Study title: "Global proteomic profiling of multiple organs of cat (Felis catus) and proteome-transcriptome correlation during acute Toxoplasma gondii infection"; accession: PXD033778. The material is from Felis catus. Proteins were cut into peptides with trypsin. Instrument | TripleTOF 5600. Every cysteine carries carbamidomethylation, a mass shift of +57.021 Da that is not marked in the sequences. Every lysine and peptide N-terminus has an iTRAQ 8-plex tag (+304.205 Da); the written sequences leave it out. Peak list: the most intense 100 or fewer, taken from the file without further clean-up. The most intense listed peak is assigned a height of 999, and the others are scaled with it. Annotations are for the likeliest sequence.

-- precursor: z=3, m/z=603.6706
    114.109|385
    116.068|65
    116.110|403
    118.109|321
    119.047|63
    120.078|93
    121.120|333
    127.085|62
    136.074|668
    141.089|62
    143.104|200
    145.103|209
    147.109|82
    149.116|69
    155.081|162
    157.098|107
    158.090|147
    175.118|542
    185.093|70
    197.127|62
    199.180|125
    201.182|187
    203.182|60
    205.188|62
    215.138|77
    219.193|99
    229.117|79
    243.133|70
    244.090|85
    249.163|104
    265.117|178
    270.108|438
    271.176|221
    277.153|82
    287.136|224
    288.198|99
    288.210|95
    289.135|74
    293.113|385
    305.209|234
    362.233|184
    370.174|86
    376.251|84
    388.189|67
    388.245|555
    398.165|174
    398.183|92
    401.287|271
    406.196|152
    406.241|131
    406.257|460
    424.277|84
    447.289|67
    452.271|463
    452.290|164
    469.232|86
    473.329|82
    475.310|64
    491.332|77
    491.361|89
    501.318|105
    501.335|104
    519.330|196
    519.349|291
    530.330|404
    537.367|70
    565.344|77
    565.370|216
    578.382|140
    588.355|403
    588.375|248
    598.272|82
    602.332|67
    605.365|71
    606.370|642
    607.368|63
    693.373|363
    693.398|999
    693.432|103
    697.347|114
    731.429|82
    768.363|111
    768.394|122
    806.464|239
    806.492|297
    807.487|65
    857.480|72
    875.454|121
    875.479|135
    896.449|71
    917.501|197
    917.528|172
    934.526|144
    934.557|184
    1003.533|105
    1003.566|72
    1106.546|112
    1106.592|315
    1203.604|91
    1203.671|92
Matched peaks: y1 +R = 175.118, y2 +I = 288.198, y3 +I = 401.287, y4 +E = 530.330, y5 +Y = 693.398, y6 +L = 806.464, y7 +Q = 934.526, y9 +GD = 1106.592, b1 +T = 406.257, b2 +L = 519.349, b3 +S = 606.370, b6 +PGD = 875.479, b7 +Q = 1003.533, y1-NH3 = 158.090, y2-NH3 = 271.176, y7-NH3 = 917.501, y12-H2O++ = 693.373, b2-H2O = 501.335, b3-H2O = 588.375, b6-H2O = 857.480, a3 = 578.382, internal PG-CO = 127.085, internal PG = 155.081, internal SP-CO = 157.098, internal SP = 185.093, internal EI-CO = 215.138, internal EI = 243.133, internal DQ = 244.090, internal YE-CO = 265.117, internal PGD = 270.108, internal LY = 277.153, internal YE = 293.113, internal LYE-H2O = 388.189, internal PGDQ = 398.165, internal LYE = 406.196, imm. Y = 136.074, tag reporter = 114.109, tag reporter = 116.110, tag reporter = 118.109, tag reporter = 121.120, b3 isotope = 607.368
Putative IDs:
1. TLSPGDQLYEIIR	99%
PTMs: only the fixed ones
Molecular formula: C74[13C]7H133N20[15N]O25
Protein match: Peptidoglycan-recognition protein (PGLYRP1, A0ABI8A6V3)
Protein's organism: Felis catus
Neutral mass: 1807.990 Da
Order taken from the database: G5-D6